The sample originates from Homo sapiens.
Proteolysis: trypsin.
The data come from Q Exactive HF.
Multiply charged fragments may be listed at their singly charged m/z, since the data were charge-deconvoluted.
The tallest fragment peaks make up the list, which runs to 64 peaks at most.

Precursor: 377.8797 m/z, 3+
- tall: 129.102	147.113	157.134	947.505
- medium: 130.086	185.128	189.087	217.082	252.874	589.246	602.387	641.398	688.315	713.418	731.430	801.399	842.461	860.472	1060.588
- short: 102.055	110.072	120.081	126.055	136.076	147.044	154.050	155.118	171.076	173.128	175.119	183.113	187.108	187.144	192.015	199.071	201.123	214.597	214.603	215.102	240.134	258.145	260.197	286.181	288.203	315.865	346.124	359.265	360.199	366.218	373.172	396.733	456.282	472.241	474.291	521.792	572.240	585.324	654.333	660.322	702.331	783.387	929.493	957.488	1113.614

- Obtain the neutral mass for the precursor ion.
  Applying (m/z − 1.00728) × 3 yields 1130.617 Da.

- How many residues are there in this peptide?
  A total of 10 residues.

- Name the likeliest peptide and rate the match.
  ALSEEKDVLK
Reliability: 0.99

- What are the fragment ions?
  y8 at 947.505 | a2 at 157.134 | y1 at 147.113 | y1-H2O at 129.102 | y1-NH3 at 130.086 | y6 at 731.430 | int. SE at 217.082 | int. SE-CO at 189.087 | y6-H2O at 713.418 | y7-H2O at 842.461 | b2 at 185.128 | y9 at 1060.588 | y7 at 860.472 | y5 at 602.387 | y3 at 359.265 | int. LS-CO at 173.128 | y2 at 260.197 | y4 at 474.291 | y8-H2O at 929.493 | y6²⁺ at 366.218 | int. LS at 201.123 | E immonium at 102.055 | int. EK-H2O at 240.134 | y9-H2O²⁺ at 521.792 | y4-H2O at 456.282 | int. EK at 258.145 | int. EKDV at 472.241 | int. LS-H2O at 183.113 | int. SE-H2O at 199.071 | int. DV-CO at 187.108 | int. SEE at 346.124 | int. DV at 215.102 | int. EKD at 373.172

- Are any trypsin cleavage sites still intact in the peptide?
  The chain stayed uncut after K6, which makes 1.

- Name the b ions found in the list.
  b2.

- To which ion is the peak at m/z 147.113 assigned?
  For m/z 147.113, the assignment is y1: the last residue (K), charge 1+.

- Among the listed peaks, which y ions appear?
  y1, y2, y3, y4, y5, y6, y7, y8 and y9.